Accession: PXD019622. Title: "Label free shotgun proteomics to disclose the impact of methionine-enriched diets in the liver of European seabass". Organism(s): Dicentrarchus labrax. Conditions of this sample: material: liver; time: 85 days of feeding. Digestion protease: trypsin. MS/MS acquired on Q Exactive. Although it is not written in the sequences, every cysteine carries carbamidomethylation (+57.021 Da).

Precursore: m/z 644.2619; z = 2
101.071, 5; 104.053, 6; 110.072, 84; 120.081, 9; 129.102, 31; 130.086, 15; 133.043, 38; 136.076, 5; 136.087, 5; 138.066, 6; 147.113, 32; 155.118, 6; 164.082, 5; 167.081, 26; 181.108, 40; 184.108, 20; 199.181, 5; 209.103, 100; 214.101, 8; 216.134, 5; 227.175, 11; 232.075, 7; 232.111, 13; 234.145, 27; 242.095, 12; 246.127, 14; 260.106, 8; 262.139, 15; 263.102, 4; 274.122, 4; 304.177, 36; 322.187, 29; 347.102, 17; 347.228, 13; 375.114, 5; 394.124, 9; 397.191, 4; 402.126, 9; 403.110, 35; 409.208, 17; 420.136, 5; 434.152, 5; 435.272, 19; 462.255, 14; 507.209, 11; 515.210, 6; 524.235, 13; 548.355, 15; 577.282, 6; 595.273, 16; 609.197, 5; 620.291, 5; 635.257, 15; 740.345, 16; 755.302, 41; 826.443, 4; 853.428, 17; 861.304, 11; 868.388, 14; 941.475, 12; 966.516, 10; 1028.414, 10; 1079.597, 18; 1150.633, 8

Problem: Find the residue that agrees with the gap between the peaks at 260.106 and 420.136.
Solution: The spacing of 160.030 matches cysteine (C) with carbamidomethylation, whose residue mass is 160.031.

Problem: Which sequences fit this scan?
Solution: QMCICADFDK - confident, 99%

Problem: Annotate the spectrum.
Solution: 147.113 -> y1; 262.139 -> y2; 409.208 -> y3; 524.235 -> y4; 595.273 -> y5; 755.302 -> y6; 868.388 -> y7; 1028.414 -> y8; 260.106 -> b2; 420.136 -> b3; 129.102 -> y1-H2O; 130.086 -> y1-NH3; 507.209 -> y4-NH3; 242.095 -> b2-H2O; 402.126 -> b3-H2O; 403.110 -> b3-NH3; 515.210 -> b4-H2O; 861.304 -> b7-H2O; 101.071 -> a1; 232.111 -> a2; 635.257 -> precursor-H2O 2+; 347.102 -> int CAD; 434.152 -> int CIC; 104.053 -> M immonium; 120.081 -> F immonium; 133.043 -> C(cam) immonium
Likely co-fragmented peptide: HALIIYDDLSK [z=2] - 209.103 -> b2; 234.145 -> y2; 322.187 -> b3; 347.228 -> y3; 435.272 -> b4; 462.255 -> y4; 548.355 -> b5; 577.282 -> y5; 740.345 -> y6; 826.443 -> b7; 853.428 -> y7; 941.475 -> b8; 966.516 -> y8; 1079.597 -> y9; 1150.633 -> y10